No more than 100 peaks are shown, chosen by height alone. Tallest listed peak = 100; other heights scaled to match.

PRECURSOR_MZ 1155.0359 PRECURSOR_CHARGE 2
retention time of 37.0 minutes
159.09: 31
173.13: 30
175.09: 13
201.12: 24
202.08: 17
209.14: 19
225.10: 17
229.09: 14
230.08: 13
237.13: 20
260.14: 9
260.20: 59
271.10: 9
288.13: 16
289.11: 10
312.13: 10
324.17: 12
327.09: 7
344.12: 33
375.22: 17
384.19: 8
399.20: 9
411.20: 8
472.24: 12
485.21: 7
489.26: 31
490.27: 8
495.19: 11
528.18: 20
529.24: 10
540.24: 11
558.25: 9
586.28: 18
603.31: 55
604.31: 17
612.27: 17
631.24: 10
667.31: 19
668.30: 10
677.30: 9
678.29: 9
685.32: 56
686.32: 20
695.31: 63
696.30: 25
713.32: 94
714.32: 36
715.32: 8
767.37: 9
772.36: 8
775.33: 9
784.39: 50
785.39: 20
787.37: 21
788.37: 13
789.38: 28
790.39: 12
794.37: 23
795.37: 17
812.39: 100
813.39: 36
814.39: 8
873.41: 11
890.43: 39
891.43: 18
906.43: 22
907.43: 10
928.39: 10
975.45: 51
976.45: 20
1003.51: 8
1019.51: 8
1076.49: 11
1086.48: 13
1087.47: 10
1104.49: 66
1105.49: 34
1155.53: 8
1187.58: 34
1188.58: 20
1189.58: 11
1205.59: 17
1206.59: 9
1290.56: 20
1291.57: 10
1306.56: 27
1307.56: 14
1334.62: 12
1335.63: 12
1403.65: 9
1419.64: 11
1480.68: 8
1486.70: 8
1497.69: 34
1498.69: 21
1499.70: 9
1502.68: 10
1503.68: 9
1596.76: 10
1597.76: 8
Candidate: SLSNSSHVYEW(ox)ITWNNDLK
Assignment confidence: moderate, 75%
Fragment assignments: 260.20: y2 +LK; 375.22: y3 +D; 489.26: y4 +N; 603.31: y5 +N; 789.38: y6 +W; 890.43: y7 +T; 1003.51: y8 +I; 1205.59: y9 +W(ox); 1334.62: y10 +E; 1497.69: y11 +Y; 1596.76: y12 +V; 201.12: b2 +SL; 713.32: b7; 812.39: b8 +V; 975.45: b9 +Y; 1104.49: b10 +E; 1306.56: b11 +W(ox); 1419.64: b12 +I; 472.24: y4-NH3; 586.28: y5-NH3; 772.36: y6-NH3; 873.41: y7-NH3; 1187.58: y9-H2O; 1480.68: y11-NH3; 384.19: b4-H2O; 558.25: b6-H2O; 695.31: b7-H2O; 794.37: b8-H2O; 1086.48: b10-H2O; 1502.68: b13-H2O; 173.13: a2; 685.32: a7; 784.39: a8; 1076.49: a10; 202.08: internal SN; 209.14: internal HV-CO; 225.10: internal SH; 229.09: internal NN; 230.08: internal ND; 237.13: internal HV; 260.14: internal TW-CO; 271.10: internal SNS-H2O; 288.13: internal TW; 289.11: internal SNS; 312.13: internal SSH; 324.17: internal SHV; 344.12: internal NND; 411.20: internal SSHV; 529.24: internal HVYE; 159.09: imm(W); 490.27: y4 M+1; 604.31: y5 M+1; 686.32: a7 M+1; 714.32: b7 M+1; 785.39: a8 M+1; 790.39: y6 M+1; 813.39: b8 M+1; 814.39: b8 M+2; 891.43: y7 M+1; 976.45: b9 M+1; 1105.49: b10 M+1; 1188.58: y9-H2O M+1; 1189.58: y9-H2O M+2; 1206.59: y9 M+1; 1307.56: b11 M+1; 1335.63: y10 M+1; 1498.69: y11 M+1; 1499.70: y11 M+2; 1503.68: b13-H2O M+1; 1597.76: y12 M+1

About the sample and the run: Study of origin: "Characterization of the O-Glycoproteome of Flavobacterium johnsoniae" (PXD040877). Sampled organism(s): Flavobacterium johnsoniae UW101. Sample details: strain: UW101; material: soluble fraction; extract: SDS-PAGE gel bands, trypsin digest. Protease: trypsin. Data acquired on Orbitrap Fusion Lumos.